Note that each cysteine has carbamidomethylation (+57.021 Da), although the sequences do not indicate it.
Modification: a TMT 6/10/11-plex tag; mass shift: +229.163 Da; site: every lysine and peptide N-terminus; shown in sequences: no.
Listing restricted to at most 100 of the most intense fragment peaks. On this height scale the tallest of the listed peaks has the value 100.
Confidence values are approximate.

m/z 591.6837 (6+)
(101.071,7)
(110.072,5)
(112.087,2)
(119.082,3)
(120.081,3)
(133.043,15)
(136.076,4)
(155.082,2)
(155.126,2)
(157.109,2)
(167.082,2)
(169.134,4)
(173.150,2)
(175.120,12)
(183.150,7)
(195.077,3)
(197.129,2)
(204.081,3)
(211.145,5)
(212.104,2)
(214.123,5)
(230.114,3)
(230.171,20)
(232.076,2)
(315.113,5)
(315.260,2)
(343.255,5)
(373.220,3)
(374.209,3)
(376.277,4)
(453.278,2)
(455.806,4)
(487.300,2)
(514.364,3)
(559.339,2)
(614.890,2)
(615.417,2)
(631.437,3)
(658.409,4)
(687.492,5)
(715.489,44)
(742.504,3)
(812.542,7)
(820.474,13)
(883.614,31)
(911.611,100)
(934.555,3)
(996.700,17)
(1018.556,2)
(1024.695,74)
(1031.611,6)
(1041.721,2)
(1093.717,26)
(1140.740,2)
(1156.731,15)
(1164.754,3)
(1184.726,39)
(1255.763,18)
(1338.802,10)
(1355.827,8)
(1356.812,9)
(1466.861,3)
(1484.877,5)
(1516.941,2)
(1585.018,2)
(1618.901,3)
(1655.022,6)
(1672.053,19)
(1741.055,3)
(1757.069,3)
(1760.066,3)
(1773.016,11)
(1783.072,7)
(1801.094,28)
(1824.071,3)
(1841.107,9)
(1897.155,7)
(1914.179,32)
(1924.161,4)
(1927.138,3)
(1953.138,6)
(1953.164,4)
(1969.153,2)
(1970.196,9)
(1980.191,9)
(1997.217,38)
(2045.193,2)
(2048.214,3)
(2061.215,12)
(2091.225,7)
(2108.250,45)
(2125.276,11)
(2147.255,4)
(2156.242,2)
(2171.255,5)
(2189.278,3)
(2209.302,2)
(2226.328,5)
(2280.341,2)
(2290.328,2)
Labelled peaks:
mz,ion
175.120,y1
373.220,y3
1585.018,y9
1672.053,y10
1801.094,y11
1914.179,y12
2061.215,y13
2189.278,y14
2290.328,y15
715.489,b3
812.542,b4
911.611,b5
1024.695,b6
1184.726,b7
1255.763,b8
1356.812,b9
1484.877,b10
157.109,y1-18
1655.022,y10-17
1783.072,y11-18
1897.155,y12-17
1997.217,y13-64
2125.276,y14-64
2171.255,y14-18
2226.328,y15-64
1338.802,b9-18
1466.861,b10-18
687.492,a3
883.614,a5
996.700,a6
1156.731,a7
169.134,int. PV-28
197.129,int. PV
204.081,int. CA-28
212.104,int. TQ-18
230.114,int. TQ
232.076,int. CA
101.071,imm Q
112.087,imm R-17
133.043,imm C(cam)
230.171,intact tag
Rank 1: AGKPVICATQM(+15.99)LESMIKKPRPTR 99%
Modifications: oxidation on M11
Bonds covered: 14 of 22
Protein match: Pyruvate kinase PKM (PKM, P14618)
Location: 320-342
Observed mass: 3544.059 Da

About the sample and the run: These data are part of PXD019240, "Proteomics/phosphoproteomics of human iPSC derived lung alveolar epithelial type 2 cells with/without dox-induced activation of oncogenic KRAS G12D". The sample was sourced from Homo sapiens. Recorded for this sample: strain: iPSC line with NKX2-1 GFP and SFTPC tdTomato reporters; material: iPSC-derived alveolar epithelial type 2 cells; genotype: doxycycline-inducible KRAS G12D in AAVS1; extract: whole proteome; tmt mix: doxycycline vs vehicle. Enzyme: trypsin. Analysis was carried out on Q Exactive HF-X. Processing: isotope clusters collapsed and converted to charge 1; other peaks left as measured.